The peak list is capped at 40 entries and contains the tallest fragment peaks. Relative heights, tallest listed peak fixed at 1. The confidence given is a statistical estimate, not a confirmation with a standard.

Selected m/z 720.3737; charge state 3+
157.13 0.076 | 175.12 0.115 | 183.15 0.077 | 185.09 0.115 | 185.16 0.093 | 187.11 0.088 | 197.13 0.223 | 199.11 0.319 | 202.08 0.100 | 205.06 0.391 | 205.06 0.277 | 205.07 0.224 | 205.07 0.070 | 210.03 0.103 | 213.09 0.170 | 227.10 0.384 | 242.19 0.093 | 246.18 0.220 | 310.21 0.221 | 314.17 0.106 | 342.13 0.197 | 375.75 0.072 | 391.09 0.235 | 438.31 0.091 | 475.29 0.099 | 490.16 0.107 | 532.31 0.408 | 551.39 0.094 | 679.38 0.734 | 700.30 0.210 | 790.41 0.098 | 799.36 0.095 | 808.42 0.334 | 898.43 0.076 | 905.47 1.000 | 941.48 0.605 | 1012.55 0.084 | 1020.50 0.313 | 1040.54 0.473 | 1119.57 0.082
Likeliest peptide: KLPVIC[Carbamidomethyl]DDVVDPEFGTGAVK 0.99
Monoisotopic mass: 2158.0980 Da
Mass error: +0.6 ppm
Explained intensity: 79%
Bonds covered: 12 of 19
Precursor neutral mass: 2158.099 Da
Fragment assignments: 185.09 (int(DP-CO)); 197.13 (int(PV)); 199.11 (int(PE-CO)); 213.09 (int(DP)); 227.10 (int(PE)); 242.19 (b(2)); 246.18 (y(2)); 310.21 (int(LPV)); 314.17 (int(DVV)); 342.13 (int(DPE)); 391.09 (int(C[Carbamidomethyl]DD)); 438.31 (b(4)); 475.29 (y(5)); 490.16 (int(C[Carbamidomethyl]DDV)); 532.31 (y(6)); 551.39 (b(5)); 679.38 (y(7)); 700.30 (int(PVIC[Carbamidomethyl]DD)); 790.41 (y(8)-H2O); 808.42 (y(8)); 905.47 (y(9)); 941.48 (b(8)); 1012.55 (a(9)); 1020.50 (y(10)); 1040.54 (b(9)); 1119.57 (y(11))

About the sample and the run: Enzyme used for proteolysis: trypsin. Which instrument? Q Exactive.